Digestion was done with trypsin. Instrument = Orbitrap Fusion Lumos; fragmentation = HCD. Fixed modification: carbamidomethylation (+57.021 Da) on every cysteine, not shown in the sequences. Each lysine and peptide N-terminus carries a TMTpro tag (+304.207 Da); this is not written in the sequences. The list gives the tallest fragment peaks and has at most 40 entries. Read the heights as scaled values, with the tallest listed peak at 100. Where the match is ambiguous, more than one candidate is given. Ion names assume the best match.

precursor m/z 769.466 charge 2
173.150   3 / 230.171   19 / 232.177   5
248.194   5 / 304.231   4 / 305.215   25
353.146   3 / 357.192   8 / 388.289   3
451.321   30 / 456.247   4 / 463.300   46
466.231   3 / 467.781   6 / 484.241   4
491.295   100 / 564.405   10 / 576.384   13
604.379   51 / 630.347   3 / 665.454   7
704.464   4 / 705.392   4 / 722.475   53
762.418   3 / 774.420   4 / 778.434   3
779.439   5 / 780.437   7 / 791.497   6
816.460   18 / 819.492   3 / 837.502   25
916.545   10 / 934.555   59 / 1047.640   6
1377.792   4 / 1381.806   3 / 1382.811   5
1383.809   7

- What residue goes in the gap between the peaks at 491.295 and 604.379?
  The interval measures 113.084 and matches leucine or isoleucine (L/I), residue mass 113.084.

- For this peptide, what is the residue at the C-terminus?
  K, lysine.

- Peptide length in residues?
  8 residues in total.

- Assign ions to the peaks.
  451.321 → y1
564.405 → y2
665.454 → y3
722.475 → y4
837.502 → y5
934.555 → y6
467.781 → y6^2
1047.640 → y7
491.295 → b1
604.379 → b2
816.460 → b4
704.464 → y4-H2O
819.492 → y5-H2O
916.545 → y6-H2O
463.300 → a1
576.384 → a2
484.241 → int PN(deam)GTL
305.215 → intact tag

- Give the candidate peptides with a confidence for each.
  WLPN(deam)GTLK
Estimated confidence: very strong
Competing matches: none close